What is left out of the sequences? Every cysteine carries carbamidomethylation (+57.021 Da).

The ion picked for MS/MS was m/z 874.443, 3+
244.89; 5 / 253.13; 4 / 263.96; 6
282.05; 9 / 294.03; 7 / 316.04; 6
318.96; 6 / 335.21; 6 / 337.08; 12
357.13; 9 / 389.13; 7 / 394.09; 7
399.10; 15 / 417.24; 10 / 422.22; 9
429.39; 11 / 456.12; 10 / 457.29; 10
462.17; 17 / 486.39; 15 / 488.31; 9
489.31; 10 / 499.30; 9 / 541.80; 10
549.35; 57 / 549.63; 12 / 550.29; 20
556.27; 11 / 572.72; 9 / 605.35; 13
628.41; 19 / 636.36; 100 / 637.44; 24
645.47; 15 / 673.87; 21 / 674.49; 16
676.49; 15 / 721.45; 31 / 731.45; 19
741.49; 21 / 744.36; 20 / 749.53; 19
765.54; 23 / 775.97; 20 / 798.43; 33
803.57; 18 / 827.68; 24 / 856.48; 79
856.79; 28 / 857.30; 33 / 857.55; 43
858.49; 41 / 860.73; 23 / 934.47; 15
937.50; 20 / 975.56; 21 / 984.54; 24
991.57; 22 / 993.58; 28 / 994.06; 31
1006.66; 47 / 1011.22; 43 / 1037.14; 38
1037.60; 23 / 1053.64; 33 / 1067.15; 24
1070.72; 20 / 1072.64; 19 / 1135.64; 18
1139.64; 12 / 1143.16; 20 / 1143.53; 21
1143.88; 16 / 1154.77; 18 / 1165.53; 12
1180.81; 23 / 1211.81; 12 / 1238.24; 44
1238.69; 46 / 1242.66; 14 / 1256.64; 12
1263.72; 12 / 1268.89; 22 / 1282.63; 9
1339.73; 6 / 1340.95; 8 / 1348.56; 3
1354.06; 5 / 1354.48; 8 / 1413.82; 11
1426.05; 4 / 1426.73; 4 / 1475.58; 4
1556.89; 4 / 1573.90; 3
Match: KLQEEIQNITAAFEEQISCLEK
Est. probability: 0.99
Modifications: only the fixed ones
Formula: C113H185N29O40S
Cleavages seen: 12 of 21
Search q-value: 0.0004
Protein's organism: Mus musculus
Observed mass: 2620.307 Da
Order not fixed by the main ion series: K1-E4, Q7-A11, E15-Q16, L20-E21
Explained peaks:
636.36 y5
549.35 y4
1006.66 y8
1238.24 b21^2
1037.14 b18^2
993.58 b17^2
637.44 y5+i
984.54 b17-H2O^2
1268.89 b11
741.49 b6
744.36 b13^2
628.41 b5
749.53 y6
731.45 y6-H2O
1135.64 y9
499.30 b4
1282.63 y10
389.13 y3
318.96 y5^2
1339.73 b12

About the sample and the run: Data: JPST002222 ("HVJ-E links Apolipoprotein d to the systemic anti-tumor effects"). Organism(s): Mus musculus. The digest was prepared with trypsin. The instrument in this experiment was LTQ Orbitrap Elite. Low-resolution MS/MS; allow 0.5 m/z on fragment masses.